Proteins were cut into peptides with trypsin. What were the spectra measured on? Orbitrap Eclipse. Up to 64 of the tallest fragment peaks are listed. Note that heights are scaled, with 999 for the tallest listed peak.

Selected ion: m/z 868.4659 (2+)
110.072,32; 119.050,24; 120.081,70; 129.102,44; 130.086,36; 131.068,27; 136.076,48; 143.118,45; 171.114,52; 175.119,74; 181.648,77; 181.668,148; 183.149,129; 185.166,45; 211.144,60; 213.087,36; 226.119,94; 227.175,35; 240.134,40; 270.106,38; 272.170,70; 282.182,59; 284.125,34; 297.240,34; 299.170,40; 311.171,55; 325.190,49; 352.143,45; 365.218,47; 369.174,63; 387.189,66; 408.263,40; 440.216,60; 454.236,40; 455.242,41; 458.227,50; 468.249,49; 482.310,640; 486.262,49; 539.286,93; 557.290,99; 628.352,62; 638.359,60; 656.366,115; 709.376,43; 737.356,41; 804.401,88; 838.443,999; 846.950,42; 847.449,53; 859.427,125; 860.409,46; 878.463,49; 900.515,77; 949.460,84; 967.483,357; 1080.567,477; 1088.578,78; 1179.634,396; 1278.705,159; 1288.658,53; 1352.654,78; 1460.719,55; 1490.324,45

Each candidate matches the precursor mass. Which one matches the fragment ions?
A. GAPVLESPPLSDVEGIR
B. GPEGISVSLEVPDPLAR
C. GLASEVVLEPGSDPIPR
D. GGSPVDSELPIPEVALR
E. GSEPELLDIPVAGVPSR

C fits best.

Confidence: 0.99
Ions assigned:
y1 +R 175.119
y2 +P 272.170
y4 +PI 482.310
y8 838.443
y9 +E 967.483
y10 +L 1080.567
y11 +V 1179.634
y12 +V 1278.705
b2 +GL 171.114
b5 +ASE 458.227
b6 +V 557.290
b7 +V 656.366
y9-H2O 949.460
b4-H2O 311.171
b5-H2O 440.216
b6-H2O 539.286
b7-H2O 638.359
a2 143.118
int PI-CO 183.149
int PI 211.144
int DP 213.087
int EPG 284.125
int ASEV 387.189